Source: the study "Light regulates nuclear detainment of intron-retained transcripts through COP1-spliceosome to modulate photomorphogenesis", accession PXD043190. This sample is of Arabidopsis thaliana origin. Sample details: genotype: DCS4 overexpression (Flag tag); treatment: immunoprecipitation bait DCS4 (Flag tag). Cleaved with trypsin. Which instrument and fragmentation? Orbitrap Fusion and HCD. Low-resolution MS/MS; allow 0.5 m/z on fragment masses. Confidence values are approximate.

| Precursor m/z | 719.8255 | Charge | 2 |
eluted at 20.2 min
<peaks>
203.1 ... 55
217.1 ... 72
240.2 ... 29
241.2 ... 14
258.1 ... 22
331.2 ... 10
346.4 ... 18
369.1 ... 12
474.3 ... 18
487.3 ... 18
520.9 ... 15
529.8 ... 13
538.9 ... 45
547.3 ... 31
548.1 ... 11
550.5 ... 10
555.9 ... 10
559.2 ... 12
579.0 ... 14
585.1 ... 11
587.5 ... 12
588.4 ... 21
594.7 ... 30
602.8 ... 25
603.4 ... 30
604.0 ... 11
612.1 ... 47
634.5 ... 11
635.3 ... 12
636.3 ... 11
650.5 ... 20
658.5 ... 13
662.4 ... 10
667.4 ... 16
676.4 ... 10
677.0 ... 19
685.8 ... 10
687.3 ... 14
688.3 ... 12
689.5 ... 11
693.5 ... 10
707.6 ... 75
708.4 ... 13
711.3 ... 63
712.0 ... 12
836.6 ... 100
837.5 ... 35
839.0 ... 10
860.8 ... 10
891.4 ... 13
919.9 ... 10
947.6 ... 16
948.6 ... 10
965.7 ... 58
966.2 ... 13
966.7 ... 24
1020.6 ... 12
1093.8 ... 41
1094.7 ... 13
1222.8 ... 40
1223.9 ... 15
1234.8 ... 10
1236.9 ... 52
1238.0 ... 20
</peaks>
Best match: SEEQEEGYRKPS, probability 99%
Theoretical neutral mass: 1437.6372 Da
Intensity explained: 60%
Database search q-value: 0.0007
Protein match: Uncharacterized protein At5g39570 (At5g39570, Q9FKA5)
Species: Arabidopsis thaliana
Cleavage: one end was not made by the enzyme
Residues the ladder does not order: P11-S12
Fragment matches:
mz,ion
836.6,y7
707.6,y6
217.1,b2
711.3,precursor-18^2+
965.7,y8
203.1,y2
1236.9,b10
612.1,y10^2+
1093.8,y9
1222.8,y10
837.5,y7 iso1
547.3,y9^2+
603.4,b5
1238.0,b10 iso1
650.5,y5
474.3,b4
346.4,b3
487.3,y4
947.6,y8-18
1223.9,y10 iso1
708.4,y6 iso1
1094.7,y9 iso1
948.6,y8-18 iso1
676.4,y11^2+
331.2,y3